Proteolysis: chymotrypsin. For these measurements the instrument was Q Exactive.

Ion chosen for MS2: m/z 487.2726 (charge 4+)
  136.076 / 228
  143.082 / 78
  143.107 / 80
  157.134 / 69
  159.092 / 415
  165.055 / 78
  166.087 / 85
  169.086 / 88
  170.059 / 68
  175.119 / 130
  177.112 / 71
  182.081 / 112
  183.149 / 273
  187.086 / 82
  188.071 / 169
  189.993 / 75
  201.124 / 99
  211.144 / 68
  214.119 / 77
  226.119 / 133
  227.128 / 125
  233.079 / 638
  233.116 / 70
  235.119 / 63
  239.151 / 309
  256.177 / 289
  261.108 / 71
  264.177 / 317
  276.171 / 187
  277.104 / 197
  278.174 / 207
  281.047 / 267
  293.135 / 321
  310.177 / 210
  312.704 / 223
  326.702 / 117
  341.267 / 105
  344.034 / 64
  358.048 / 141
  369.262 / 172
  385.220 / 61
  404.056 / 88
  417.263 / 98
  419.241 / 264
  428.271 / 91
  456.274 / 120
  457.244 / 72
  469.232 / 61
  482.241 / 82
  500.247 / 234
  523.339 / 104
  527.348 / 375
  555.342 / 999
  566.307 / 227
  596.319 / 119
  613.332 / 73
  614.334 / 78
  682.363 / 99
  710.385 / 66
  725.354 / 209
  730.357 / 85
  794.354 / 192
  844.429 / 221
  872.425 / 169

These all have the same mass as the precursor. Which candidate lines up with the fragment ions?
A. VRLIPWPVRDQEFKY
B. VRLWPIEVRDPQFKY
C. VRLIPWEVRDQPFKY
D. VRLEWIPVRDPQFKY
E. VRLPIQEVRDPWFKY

B, that is, VRLWPIEVRDPQFKY. Match counts for b and y ions: 5 for A, 9 for B, 6 for C, 6 for D and 5 for E.

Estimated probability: 0.99
Explained peaks: 136.076 -> imm. Y; 159.092 -> imm. W; 182.081 -> y1; 239.151 -> b2-NH3; 256.177 -> b2; 278.174 -> b4^2; 310.177 -> y2; 326.702 -> b5^2; 341.267 -> a3; 369.262 -> b3; 385.220 -> int. EVR; 456.274 -> int. RLW; 457.244 -> y3; 500.247 -> int. EVRD; 527.348 -> a4; 555.342 -> b4; 682.363 -> y5; 710.385 -> int. PIEVRD